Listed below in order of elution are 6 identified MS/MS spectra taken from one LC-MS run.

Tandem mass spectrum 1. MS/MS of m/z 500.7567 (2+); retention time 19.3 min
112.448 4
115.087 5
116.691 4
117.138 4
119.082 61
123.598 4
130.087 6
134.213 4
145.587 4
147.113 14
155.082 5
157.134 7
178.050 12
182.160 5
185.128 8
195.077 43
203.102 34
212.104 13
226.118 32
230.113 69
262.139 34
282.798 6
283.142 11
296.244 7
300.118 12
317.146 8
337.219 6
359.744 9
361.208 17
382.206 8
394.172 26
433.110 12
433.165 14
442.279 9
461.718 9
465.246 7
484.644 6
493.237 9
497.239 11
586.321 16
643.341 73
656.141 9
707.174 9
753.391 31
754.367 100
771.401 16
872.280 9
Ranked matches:
  TQQGPQVDK | 99%
Protein match: Aldehyde dehydrogenase X, mitochondrial (ALDH1B1, P30837); Species: Homo sapiens
Labelled peaks:
754.367 → y7-NH3
643.341 → y6
230.113 → b2
262.139 → y2
226.118 → int(PQ)
753.391 → y7-H2O
361.208 → y3
586.321 → y5
771.401 → y7
147.113 → y1
212.104 → b2-H2O
283.142 → int(QGP)
382.206 → int(GPQV)
130.087 → y1-NH3
155.082 → int(GP)

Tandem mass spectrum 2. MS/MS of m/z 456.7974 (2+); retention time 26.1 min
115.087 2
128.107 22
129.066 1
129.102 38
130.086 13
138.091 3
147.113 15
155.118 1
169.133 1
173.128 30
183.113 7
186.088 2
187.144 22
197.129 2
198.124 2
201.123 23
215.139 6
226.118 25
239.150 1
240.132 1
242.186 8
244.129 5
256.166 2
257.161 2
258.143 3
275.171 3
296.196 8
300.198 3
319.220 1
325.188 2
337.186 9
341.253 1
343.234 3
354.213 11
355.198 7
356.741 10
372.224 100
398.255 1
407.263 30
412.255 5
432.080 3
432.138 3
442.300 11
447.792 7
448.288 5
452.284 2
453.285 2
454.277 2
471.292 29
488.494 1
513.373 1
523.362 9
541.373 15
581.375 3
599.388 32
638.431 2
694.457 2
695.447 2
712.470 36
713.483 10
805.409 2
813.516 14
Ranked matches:
  VTIKVPQK | 99%
Protein match: Aldehyde dehydrogenase X, mitochondrial (ALDH1B1, P30837); Species: Homo sapiens
Labelled peaks:
372.224 → y3
129.102 → y1-H2O
712.470 → y6
599.388 → y5
173.128 → a2
407.263 → y7²⁺
471.292 → y4
226.118 → int(PQ)
201.123 → b2
187.144 → int(TI-CO)
147.113 → y1
541.373 → b5
813.516 → y7
130.086 → y1-NH3
442.300 → b4
354.213 → y3-H2O
356.741 → y6²⁺
523.362 → b5-H2O
296.196 → b3-H2O
242.186 → int(IK)
355.198 → y3-NH3
183.113 → b2-H2O
447.792 → p-H2O²⁺
215.139 → int(TI)
448.288 → p-NH3²⁺
343.234 → int(TIK)
258.143 → y2-NH3
300.198 → y5²⁺
275.171 → y2
453.285 → y4-H2O
197.129 → int(VP)
325.188 → int(VPQ)
257.161 → y2-H2O
695.447 → y6-NH3
198.124 → int(PQ-CO)
513.373 → a5
341.253 → int(IKV)
398.255 → y7-H2O²⁺
169.133 → int(VP-CO)

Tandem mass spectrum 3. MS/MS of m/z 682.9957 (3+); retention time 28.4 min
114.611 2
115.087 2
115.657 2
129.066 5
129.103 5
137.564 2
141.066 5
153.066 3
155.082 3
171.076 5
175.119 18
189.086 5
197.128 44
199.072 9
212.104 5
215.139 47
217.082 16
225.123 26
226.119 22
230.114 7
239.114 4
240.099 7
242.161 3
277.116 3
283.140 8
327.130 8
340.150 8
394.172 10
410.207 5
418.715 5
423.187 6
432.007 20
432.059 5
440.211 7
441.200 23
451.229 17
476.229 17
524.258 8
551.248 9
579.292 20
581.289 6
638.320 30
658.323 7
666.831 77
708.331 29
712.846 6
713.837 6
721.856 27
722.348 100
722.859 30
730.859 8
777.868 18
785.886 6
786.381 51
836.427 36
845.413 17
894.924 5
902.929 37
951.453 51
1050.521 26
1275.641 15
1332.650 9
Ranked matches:
  ELDTQQGPQVDKEQFER | 99%
Protein match: Aldehyde dehydrogenase X, mitochondrial (ALDH1B1, P30837); Species: Homo sapiens
Labelled peaks:
722.348 → y12-NH3²⁺
666.831 → y11²⁺
951.453 → y7
786.381 → y13-NH3²⁺
215.139 → a2
902.929 → y15²⁺
836.427 → y6
638.320 → y10²⁺
708.331 → y5
721.856 → y12-H2O²⁺
1050.521 → y8
225.123 → b2-H2O
441.200 → b4-H2O
226.119 → y3²⁺
579.292 → y4
175.119 → y1
476.229 → y7²⁺
451.229 → y3
845.413 → y14²⁺
217.082 → int(DT)
1275.641 → y10
199.072 → int(DT-H2O)
1332.650 → y11
340.150 → b3-H2O
283.140 → int(QGP)
730.859 → y12²⁺
658.323 → y11-NH3²⁺
440.211 → int(PQVD)
230.114 → int(TQ)
785.886 → y13-H2O²⁺
410.207 → y6-NH3²⁺
189.086 → int(DT-CO)
212.104 → int(TQ-H2O)
418.715 → y6²⁺
277.116 → int(FE)
155.082 → int(GP)

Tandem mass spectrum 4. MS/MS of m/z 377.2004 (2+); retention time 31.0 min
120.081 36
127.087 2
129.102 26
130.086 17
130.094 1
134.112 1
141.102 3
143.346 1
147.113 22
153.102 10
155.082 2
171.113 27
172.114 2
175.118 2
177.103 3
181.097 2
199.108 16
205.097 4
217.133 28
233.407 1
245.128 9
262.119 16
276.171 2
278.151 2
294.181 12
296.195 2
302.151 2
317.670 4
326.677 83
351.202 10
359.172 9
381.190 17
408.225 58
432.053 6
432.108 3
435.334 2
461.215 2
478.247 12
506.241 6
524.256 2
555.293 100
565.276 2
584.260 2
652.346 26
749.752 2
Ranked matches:
  TPFGGFK | 99%
Protein match: Aldehyde dehydrogenase X, mitochondrial (ALDH1B1, P30837); Species: Homo sapiens
Labelled peaks:
555.293 → y5
326.677 → y6²⁺
408.225 → y4
120.081 → immonium F
217.133 → int(PF-CO)
171.113 → a2
652.346 → y6
129.102 → y1-H2O
147.113 → y1
130.086 → y1-NH3
262.119 → int(FGG)
199.108 → b2
294.181 → y2
351.202 → y3
359.172 → int(PFGG)
245.128 → int(PF)
506.241 → int(PFGGF)
205.097 → int(FG)
177.103 → int(FG-CO)
278.151 → y5²⁺
276.171 → y2-H2O
302.151 → int(PFG)
181.097 → b2-H2O

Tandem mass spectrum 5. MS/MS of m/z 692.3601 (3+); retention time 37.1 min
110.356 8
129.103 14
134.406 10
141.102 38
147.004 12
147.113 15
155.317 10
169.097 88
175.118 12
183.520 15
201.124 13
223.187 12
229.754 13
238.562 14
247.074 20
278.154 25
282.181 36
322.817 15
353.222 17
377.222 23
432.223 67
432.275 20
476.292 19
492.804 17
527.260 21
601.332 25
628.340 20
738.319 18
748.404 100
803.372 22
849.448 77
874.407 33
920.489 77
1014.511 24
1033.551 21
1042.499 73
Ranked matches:
  [Carbamyl]-M[Oxidation]QGWKLAPALATGNTVVMK | 90%
Protein match: Aldehyde dehydrogenase X, mitochondrial (ALDH1B1, P30837); Species: Homo sapiens
Labelled peaks:
748.404 → y7
169.097 → int(AP)
920.489 → y9
849.448 → y8
1042.499 → b9
141.102 → int(AP-CO)
282.181 → int(LAP)
874.407 → b7
601.332 → y12²⁺
278.154 → y2
1014.511 → a9
377.222 → y3
803.372 → b6
1033.551 → y10
628.340 → y13-NH3²⁺
476.292 → y4
147.113 → y1
129.103 → y1-H2O
201.124 → int(TV)

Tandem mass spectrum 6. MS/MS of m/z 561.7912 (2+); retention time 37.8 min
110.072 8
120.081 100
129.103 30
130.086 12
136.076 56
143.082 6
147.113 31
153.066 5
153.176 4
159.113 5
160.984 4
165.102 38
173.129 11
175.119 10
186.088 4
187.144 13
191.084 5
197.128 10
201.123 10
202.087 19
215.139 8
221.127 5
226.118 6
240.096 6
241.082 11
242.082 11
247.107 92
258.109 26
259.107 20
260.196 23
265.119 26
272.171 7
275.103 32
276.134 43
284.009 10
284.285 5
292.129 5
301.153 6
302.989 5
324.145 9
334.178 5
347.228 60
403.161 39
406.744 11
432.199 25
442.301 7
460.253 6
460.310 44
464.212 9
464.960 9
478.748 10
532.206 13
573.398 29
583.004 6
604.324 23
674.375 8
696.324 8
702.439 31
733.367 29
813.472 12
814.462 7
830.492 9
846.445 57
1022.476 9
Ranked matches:
  FQLEQESLK via the M+1 peak | 90%
Labelled peaks:
120.081 → immonium F
347.228 → y3
846.445 → y7
276.134 → b2
147.113 → y1
129.103 → y1-H2O
733.367 → y6
260.196 → y2
604.324 → y5
259.107 → b2-NH3
130.086 → y1-NH3
478.748 → y8-H2O²⁺

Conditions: Material from Homo sapiens was analysed. Fragmentation = HCD.